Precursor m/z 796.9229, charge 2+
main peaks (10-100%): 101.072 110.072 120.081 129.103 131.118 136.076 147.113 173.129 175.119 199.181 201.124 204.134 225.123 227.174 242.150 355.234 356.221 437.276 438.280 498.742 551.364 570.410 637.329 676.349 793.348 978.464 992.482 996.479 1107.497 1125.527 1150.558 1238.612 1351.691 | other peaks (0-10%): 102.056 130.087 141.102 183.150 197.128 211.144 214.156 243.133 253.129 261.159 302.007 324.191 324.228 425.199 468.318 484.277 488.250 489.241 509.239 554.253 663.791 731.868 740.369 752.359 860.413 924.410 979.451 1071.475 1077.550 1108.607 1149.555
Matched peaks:
y1 +K: 147.113
y2 +G: 204.134
y4 +W(+3.99)D: 509.239
y5 +K: 637.329
y6 +D: 752.359
y8 +PF: 996.479
y8++: 498.742
y9 +E: 1125.527
y10 +L: 1238.612
y11 +L: 1351.691
y11++: 676.349
b2 +LQ: 242.150
b3 +L: 355.234
b4 +L: 468.318
y1-H2O: 129.103
y1-NH3: 130.087
y8-H2O: 978.464
y8-NH3: 979.451
y9-H2O++: 554.253
y12-NH3++: 731.868
b2-NH3: 225.123
a2: 214.156
internal-LL-CO: 199.181
internal-LL: 227.174
internal-LE: 243.133
internal-LLE: 356.221
internal-QLLE: 484.277
internal-PFDK: 488.250
internal-PFDKW(+3.99)D: 793.348
imm Q: 101.072
imm E: 102.056
imm F: 120.081
Best match: LQLLEPFDKW(+3.99)DGK (probable)
Monoisotopic mass: 1591.8246 Da; Taxon: Homo sapiens; Neutral mass: 1591.831 Da

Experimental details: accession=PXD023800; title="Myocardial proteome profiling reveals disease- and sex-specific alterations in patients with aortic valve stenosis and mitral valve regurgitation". Taxonomy: Homo sapiens. Cleaved with trypsin. The experiment used HCD for fragmentation.